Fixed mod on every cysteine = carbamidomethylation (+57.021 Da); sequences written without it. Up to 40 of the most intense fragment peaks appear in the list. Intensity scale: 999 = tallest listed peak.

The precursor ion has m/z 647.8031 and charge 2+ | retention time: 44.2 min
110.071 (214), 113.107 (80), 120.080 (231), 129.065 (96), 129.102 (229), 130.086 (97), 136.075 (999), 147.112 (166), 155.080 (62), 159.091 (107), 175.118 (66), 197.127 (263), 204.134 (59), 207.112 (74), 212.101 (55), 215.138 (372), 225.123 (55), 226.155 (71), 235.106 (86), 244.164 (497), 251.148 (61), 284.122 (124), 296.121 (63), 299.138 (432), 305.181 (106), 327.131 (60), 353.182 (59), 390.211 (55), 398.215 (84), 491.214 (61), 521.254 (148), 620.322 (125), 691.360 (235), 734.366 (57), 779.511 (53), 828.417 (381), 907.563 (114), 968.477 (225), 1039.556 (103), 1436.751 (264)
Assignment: YYSFFDLDPK [90%]
Elemental formula: C64H83N11O18
Calculated monoisotopic mass: 1293.5918 Da
Error: -0.1 ppm
Cleavages seen: 4 of 9
Protein match: Fermitin family homolog 3 (Fermt3, Q8K1B8)
Residues: 253-262
Taxon: Mus musculus
Measured neutral mass: 1293.592 Da
Residues the ladder does not order: S3-F4, F5-D8
Fragment assignments:
110.071 214 none
113.107 80 none
120.080 231 imm F
129.065 96 none
129.102 229 y_1-H2O
130.086 97 y_1-NH3
136.075 999 imm Y
147.112 166 y_1
155.080 62 none
159.091 107 none
175.118 66 none
197.127 263 none
204.134 59 none
207.112 74 int. SF-CO
212.101 55 none
215.138 372 none
225.123 55 none
226.155 71 y_2-H2O
235.106 86 int. SF
244.164 497 y_2
251.148 61 none
284.122 124 none
296.121 63 none
299.138 432 a_2
305.181 106 none
327.131 60 b_2
353.182 59 none
390.211 55 none
398.215 84 none
491.214 61 int. FDLD
521.254 148 none
620.322 125 none
691.360 235 none
734.366 57 y_6
779.511 53 none
828.417 381 none
907.563 114 none
968.477 225 y_8
1039.556 103 none
1436.751 264 none

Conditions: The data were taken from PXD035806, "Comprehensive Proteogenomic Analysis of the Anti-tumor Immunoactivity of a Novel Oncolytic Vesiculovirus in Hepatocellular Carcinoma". Derived from Mus musculus. Recorded for this sample: extract: FFPE tissue, SDS lysis, FASP trypsin digestion. The peptides result from digestion with trypsin. Instrument of acquisition: Orbitrap Exploris 480.